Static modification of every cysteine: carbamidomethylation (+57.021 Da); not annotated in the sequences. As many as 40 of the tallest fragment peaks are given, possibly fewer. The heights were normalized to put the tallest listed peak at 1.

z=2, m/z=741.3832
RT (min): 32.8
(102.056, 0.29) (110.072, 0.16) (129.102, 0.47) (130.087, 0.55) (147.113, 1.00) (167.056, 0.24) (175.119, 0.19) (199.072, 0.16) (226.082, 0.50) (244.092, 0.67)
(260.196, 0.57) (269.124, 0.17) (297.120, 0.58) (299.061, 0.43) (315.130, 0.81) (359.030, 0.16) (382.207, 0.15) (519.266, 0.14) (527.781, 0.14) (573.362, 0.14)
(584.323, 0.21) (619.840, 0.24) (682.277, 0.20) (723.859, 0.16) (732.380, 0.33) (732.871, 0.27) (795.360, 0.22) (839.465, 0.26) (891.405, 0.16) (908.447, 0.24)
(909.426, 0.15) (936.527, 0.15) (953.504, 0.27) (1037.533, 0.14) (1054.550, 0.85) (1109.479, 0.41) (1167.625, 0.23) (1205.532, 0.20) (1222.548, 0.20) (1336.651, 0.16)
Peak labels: y1 +K at 147.113, y2 +I at 260.196, y5 +AEL at 573.362, y7 +HE at 839.465, y8 +N at 953.504, y9 +T at 1054.550, y9++ at 527.781, y10 +I at 1167.625, y10++ at 584.323, y11++ +A at 619.840, b2 +EN at 244.092, b3 +A at 315.130, b10 at 1109.479, y1-H2O at 129.102, y1-NH3 at 130.087, y9-NH3 at 1037.533, y9-NH3++ at 519.266, b2-H2O at 226.082, b3-H2O at 297.120, b8-H2O at 891.405, b11-NH3 at 1205.532, a1 at 102.056, p-H2O++ at 732.380, p-NH3++ at 732.871, Imm-H at 110.072
Candidates:
#1 ENAITNHEAELIK | near certain
Theoretical neutral mass: 1480.7522 Da
Error: -0.2 ppm
Neutral mass: 1480.752 Da
Specificity: one end was not made by the enzyme
Residues whose order the peaks leave open: E1-N2, H7-E8, A9-E10

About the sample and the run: Peptides were produced with trypsin as the protease. Measured on Q Exactive HF (HCD).